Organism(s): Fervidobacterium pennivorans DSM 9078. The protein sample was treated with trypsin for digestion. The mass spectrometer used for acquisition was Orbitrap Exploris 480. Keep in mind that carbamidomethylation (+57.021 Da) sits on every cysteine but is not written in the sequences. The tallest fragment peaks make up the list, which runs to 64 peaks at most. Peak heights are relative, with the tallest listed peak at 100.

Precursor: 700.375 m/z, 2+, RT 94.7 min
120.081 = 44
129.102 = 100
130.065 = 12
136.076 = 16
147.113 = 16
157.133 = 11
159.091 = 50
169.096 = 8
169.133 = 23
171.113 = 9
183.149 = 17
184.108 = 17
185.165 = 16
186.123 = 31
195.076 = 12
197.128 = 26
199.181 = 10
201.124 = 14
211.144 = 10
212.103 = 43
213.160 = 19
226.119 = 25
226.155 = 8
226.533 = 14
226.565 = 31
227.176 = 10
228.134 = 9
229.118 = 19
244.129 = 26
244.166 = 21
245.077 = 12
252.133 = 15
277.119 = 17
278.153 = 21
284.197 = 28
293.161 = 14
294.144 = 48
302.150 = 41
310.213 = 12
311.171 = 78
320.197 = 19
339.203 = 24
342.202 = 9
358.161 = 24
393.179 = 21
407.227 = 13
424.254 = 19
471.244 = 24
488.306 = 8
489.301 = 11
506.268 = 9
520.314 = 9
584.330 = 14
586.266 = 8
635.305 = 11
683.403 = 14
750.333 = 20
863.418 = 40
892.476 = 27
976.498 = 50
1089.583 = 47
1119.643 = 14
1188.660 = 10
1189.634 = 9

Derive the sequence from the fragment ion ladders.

The 2+ precursor at m/z 700.375 corresponds to a neutral mass of 1398.735 Da.

y-ion ladder, read starting at the C-terminus, from H2O plus a proton (19.018):
y2 278.153: +259.135 = possibly K + M
y3 393.179: +115.026 = D
y4 506.268: +113.089 = L/I
y5 635.305: +129.037 = E
y6 750.333: +115.028 = D
y7 863.418: +113.085 = L/I
y8 976.498: +113.080 = L/I
y9 1089.583: +113.085 = L/I
y10 1188.660: +99.077 = V
Last y ion to whole peptide (MH+): 211.08 = possibly N + P

We read the b series from the N-terminus, starting from a proton (1.007):
b2 212.103: +211.096 = possibly N + P
b3 311.171: +99.068 = V
b4 424.254: +113.083 = L/I

Combined: <gap 211.096>VLLLDELD<gap 259.135>. These steps give only the mass of each gap. Leu and Ile weigh the same, so both are written L.

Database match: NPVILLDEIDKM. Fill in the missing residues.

- NP: calculated 211.096, observed 211.096
- KM: calculated 259.135, observed 259.135
Its calculated mass is 1398.743 Da, and the precursor gives 1398.735.

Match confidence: 99%
Identified fragments:
a2	184.108
b2-NH3	195.076
b2	212.103
y2	278.153
b3-H2O	293.161
b3-NH3	294.144
int PVI	310.213
b3	311.171
int LLD	342.202
int LDE	358.161
y3	393.179
b4-NH3	407.227
b4	424.254
int LLDE	471.244
y4	506.268
b5-NH3	520.314
y5	635.305
y6	750.333
y7	863.418
y8	976.498
y9	1089.583
y10	1188.660